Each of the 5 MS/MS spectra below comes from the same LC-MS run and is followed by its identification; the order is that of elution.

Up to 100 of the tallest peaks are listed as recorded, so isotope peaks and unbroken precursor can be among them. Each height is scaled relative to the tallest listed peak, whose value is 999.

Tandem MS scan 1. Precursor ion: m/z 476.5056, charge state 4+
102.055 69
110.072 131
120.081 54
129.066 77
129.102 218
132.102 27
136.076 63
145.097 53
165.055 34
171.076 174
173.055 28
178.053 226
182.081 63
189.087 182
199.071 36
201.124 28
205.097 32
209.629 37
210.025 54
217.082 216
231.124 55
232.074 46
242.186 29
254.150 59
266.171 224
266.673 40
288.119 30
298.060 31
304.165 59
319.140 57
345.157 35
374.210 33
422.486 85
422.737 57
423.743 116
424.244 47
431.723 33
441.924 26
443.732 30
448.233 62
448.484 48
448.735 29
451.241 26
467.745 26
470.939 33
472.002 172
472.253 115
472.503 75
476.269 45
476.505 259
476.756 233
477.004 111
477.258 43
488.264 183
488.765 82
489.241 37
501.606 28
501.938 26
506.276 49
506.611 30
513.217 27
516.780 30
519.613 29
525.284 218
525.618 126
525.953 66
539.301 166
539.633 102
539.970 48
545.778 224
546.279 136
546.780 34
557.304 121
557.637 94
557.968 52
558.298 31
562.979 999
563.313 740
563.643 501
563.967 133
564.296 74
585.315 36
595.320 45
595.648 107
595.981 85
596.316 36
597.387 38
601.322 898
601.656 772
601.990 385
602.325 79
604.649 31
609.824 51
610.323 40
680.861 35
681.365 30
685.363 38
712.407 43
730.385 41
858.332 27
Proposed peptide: TDAVRAAKDEVSESRRL (confidence 99%)
Fragment annotation: 132.102 -> y1 +L; 266.171 -> y4^2 +SRR; 374.210 -> y6^2 +SE; 423.743 -> y7^2 +V; 488.264 -> y8^2 +E; 545.778 -> y9^2 +D; 609.824 -> y10^2 +K; 680.861 -> y12^2 +AA; 506.276 -> y13^3 +R; 539.301 -> y14^3 +V; 562.979 -> y15^3 +A; 422.486 -> y15^4; 601.322 -> y16^3 +D; 451.241 -> y16^4; 217.082 -> b2 +TD; 288.119 -> b3 +A; 685.363 -> b7; 730.385 -> y6-17; 199.071 -> b2-18; 189.087 -> a2; 472.002 -> precursor-18^4; 472.253 -> precursor-17^4; 476.505 -> precursor^4; 102.055 -> immonium E; 266.673 -> y4^2+i; 422.737 -> y15^4+i; 424.244 -> y7^2+i; 472.503 -> precursor-17^4+i; 476.756 -> precursor^4+i; 477.004 -> precursor^4+2i; 477.258 -> precursor^4+3i; 488.765 -> y8^2+i; 506.611 -> y13^3+i; 539.633 -> y14^3+i; 539.970 -> y14^3+2i; 546.279 -> y9^2+i; 546.780 -> y9^2+2i; 563.313 -> y15^3+i; 563.643 -> y15^3+2i; 601.656 -> y16^3+i; 601.990 -> y16^3+2i; 602.325 -> y16^3+3i; 610.323 -> y10^2+i; 681.365 -> y12^2+i

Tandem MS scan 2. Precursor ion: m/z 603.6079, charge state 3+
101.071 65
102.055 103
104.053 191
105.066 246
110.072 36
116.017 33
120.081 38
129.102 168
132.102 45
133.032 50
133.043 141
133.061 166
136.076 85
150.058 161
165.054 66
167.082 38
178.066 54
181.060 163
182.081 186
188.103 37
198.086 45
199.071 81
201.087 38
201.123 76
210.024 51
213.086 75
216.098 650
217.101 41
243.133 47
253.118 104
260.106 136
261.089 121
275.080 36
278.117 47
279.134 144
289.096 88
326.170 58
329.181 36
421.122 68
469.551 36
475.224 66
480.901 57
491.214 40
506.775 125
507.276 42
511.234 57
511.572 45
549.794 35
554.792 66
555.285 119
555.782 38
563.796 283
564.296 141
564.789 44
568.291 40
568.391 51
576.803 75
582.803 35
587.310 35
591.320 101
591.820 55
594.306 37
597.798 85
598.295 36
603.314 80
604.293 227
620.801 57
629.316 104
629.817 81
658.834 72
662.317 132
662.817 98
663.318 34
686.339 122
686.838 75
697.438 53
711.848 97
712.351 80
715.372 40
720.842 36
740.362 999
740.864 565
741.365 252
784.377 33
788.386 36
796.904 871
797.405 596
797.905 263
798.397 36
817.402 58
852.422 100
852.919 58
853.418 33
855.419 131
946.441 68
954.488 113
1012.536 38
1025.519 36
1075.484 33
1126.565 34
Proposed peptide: RGKLIEAEDNMNC[+57.0215]QM (confidence 99%)
Fragment annotation: 150.058 -> y1 +M; 278.117 -> y2 +Q; 568.391 -> b5; 697.438 -> b6 +E; 1012.536 -> b9 +AED; 506.775 -> b9^2; 563.796 -> b10^2 +N; 629.316 -> b11^2 +M; 686.339 -> b12^2 +N; 260.106 -> y2-18; 261.089 -> y2-17; 421.122 -> y3-17; 554.792 -> b10-18^2; 555.285 -> b10-17^2; 620.801 -> b11-17^2; 101.071 -> immonium Q; 102.055 -> immonium E; 104.053 -> immonium M; 133.043 -> immonium C(cam); 507.276 -> b9^2+i; 555.782 -> b10-17^2+i; 564.296 -> b10^2+i; 629.817 -> b11^2+i; 686.838 -> b12^2+i

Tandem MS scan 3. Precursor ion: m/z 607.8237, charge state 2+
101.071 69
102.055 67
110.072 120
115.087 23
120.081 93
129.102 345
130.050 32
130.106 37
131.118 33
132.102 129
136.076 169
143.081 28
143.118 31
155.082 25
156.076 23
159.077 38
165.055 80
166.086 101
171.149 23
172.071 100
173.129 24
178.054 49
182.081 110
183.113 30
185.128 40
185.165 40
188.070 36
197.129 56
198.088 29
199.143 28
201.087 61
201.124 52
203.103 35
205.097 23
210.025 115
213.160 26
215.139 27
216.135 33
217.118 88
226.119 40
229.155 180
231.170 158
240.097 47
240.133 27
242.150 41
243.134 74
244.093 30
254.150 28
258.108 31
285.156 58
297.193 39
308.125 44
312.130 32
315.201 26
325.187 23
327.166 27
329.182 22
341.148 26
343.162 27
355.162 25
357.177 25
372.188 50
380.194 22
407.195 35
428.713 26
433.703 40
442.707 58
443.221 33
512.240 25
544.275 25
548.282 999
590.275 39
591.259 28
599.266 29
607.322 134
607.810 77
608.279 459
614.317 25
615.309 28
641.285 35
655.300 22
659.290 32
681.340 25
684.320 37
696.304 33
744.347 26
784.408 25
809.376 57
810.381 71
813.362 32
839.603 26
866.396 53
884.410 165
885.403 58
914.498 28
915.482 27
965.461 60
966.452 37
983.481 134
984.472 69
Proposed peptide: EAKSQDPGAVVL isolated at M+1 (confidence 99%)
Fragment annotation: 132.102 -> y1 +L; 231.170 -> y2 +V; 201.087 -> b2 +EA; 329.182 -> b3 +K; 544.275 -> b5 +SQ; 659.290 -> b6 +D; 813.362 -> b8 +PG; 407.195 -> b8^2; 884.410 -> b9 +A; 442.707 -> b9^2; 983.481 -> b10 +V; 213.160 -> y2-18; 641.285 -> b6-18; 866.396 -> b9-18; 433.703 -> b9-18^2; 965.461 -> b10-18; 966.452 -> b10-17; 102.055 -> a1; 607.322 -> precursor^2; 101.071 -> immonium Q

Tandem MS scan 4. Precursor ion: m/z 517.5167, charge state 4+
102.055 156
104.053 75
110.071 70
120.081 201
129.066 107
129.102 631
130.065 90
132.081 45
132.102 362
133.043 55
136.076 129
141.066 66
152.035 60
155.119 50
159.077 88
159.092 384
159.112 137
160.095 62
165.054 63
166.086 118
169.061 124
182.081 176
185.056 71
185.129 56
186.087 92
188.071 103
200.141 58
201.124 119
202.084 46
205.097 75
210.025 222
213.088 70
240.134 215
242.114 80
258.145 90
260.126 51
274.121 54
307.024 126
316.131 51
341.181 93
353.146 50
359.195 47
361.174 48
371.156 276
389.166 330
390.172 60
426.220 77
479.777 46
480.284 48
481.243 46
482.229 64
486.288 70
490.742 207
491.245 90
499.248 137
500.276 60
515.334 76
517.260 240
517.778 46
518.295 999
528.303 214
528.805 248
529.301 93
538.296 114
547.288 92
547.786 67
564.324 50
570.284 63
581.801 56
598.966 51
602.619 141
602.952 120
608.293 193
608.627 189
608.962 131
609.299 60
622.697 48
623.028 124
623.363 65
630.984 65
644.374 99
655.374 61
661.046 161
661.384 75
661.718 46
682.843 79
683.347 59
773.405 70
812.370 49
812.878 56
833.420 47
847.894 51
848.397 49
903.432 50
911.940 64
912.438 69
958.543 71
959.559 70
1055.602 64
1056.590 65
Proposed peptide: KAVTEQGHELSNEERNLL (confidence 99%)
Fragment annotation: 132.102 -> y1 +L; 515.334 -> y4 +RNL; 644.374 -> y5 +E; 773.405 -> y6 +E; 200.141 -> b2 +KA; 426.220 -> b8^2; 490.742 -> b9^2 +E; 547.288 -> b10^2 +L; 570.284 -> b15^3; 911.940 -> b16^2 +N; 608.293 -> b16^3; 833.420 -> b8-18; 482.229 -> b9-17^2; 581.801 -> b11-18^2; 903.432 -> b16-17^2; 102.055 -> immonium E; 110.071 -> immonium H; 491.245 -> b9^2+i; 547.786 -> b10^2+i; 608.627 -> b16^3+i; 608.962 -> b16^3+2i; 609.299 -> b16^3+3i; 912.438 -> b16^2+i

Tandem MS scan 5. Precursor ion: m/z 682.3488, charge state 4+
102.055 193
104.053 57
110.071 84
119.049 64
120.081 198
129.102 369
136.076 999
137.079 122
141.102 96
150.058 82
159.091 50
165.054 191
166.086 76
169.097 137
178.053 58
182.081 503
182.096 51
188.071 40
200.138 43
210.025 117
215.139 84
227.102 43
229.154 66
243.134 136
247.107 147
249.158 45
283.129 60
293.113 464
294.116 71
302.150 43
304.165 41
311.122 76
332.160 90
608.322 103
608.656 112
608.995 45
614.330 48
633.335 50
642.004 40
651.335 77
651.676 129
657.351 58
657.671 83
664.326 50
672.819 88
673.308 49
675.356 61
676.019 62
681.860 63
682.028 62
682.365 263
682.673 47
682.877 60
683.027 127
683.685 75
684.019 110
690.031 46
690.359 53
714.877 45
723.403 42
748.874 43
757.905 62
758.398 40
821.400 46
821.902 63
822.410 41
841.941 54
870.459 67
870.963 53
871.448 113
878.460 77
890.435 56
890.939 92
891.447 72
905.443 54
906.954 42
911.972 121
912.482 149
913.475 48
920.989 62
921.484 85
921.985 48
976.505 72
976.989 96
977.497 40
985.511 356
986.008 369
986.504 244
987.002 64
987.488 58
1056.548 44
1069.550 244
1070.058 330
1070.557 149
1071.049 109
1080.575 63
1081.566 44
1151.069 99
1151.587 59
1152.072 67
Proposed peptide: LSKPPKDWQPHISPAGTEPAYIEY isolated at M+2 (confidence 90%)
Fragment annotation: 182.081 -> y1 +Y; 311.122 -> y2 +E; 1080.575 -> b9; 757.905 -> b13^2; 841.941 -> b15^2 +PA; 870.459 -> b16^2 +G; 920.989 -> b17^2 +T; 614.330 -> b17^3; 985.511 -> b18^2 +E; 657.351 -> b18^3; 1069.550 -> b20^2 +PA; 1151.069 -> b21^2 +Y; 293.113 -> y2-18; 911.972 -> b17-18^2; 912.482 -> b17-17^2; 976.505 -> b18-18^2; 976.989 -> b18-17^2; 141.102 -> int. PA-28; 169.097 -> int. PA; 215.139 -> int. IE-28; 227.102 -> int. EP; 243.134 -> int. IE; 332.160 -> int. PAY; 102.055 -> immonium E; 110.071 -> immonium H; 136.076 -> immonium Y; 159.091 -> immonium W; 137.079 -> immonium Y+i; 294.116 -> y2-18+i; 870.963 -> b16^2+i; 921.484 -> b17^2+i; 921.985 -> b17^2+2i; 977.497 -> b18-17^2+i; 986.008 -> b18^2+i; 986.504 -> b18^2+2i; 987.002 -> b18^2+3i; 1070.058 -> b20^2+i; 1070.557 -> b20^2+2i; 1071.049 -> b20^2+3i

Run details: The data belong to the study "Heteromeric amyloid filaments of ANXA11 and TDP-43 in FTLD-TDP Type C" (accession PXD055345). Taxonomy: Homo sapiens. The sample: material: prefrontal cortex, sarkosyl-insoluble filament extract; clinical group: FTLD-TDP type C; extract: sarkosyl-insoluble, chymotrypsin digest; fraction: 1. Proteins were subjected to digestion with chymotrypsin. Fragmentation: HCD; instrument: Q Exactive Plus.